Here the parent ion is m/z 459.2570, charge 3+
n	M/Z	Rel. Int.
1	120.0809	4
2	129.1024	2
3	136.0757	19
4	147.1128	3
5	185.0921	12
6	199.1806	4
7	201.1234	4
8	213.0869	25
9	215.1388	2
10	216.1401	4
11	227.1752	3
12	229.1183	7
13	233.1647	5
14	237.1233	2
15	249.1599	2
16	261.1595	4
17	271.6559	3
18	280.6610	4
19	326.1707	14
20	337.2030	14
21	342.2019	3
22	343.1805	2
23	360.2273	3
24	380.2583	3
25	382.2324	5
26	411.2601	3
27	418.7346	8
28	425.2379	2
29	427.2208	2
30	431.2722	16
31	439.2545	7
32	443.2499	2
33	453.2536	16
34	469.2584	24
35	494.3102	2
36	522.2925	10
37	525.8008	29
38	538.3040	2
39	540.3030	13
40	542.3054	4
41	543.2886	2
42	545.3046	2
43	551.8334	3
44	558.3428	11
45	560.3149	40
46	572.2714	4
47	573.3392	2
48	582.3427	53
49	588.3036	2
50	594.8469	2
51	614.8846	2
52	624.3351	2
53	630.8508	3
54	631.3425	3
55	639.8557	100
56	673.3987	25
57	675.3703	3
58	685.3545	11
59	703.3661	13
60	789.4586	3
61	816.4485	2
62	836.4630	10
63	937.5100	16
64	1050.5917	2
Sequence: PDLITYLEQRK
Assignment confidence: 99%
PTMs: none; Formula: C62H102N16O19; Error: -1.1 ppm; Precursor neutral mass: 1374.749 Da
Labelled peaks: 129.10: y1-H2O | 136.08: immonium Y | 147.11: y1 | 185.09: a2 | 199.18: internal LI-CO | 201.12: internal DL-CO | 213.09: b2 | 215.14: internal IT | 216.14: y3^2 | 227.18: internal LI | 229.12: internal DL | 271.66: y4-H2O^2 | 280.66: y4^2 | 326.17: b3 | 337.20: y5^2 | 342.20: internal DLI | 411.26: a4 | 418.73: y6^2 | 431.27: y3 | 439.25: b4 | 443.25: internal DLIT | 453.25: prec-H2O^3 | 469.26: y7^2 | 522.29: b5-H2O | 525.80: y8^2 | 540.30: b5 | 542.31: y4-H2O | 543.29: y4-NH3 | 560.31: y4 | 573.34: y9-H2O^2 | 582.34: y9^2 | 630.85: y10-H2O^2 | 631.34: y10-NH3^2 | 639.86: y10^2 | 673.40: y5 | 675.37: a6 | 685.35: b6-H2O | 703.37: b6 | 816.45: b7 | 836.46: y6 | 937.51: y7 | 1050.59: y8

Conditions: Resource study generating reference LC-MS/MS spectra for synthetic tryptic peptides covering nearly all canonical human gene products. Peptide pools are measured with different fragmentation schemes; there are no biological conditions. Note that fragmentation was by HCD. No biological sample was used; the peptides were synthesised.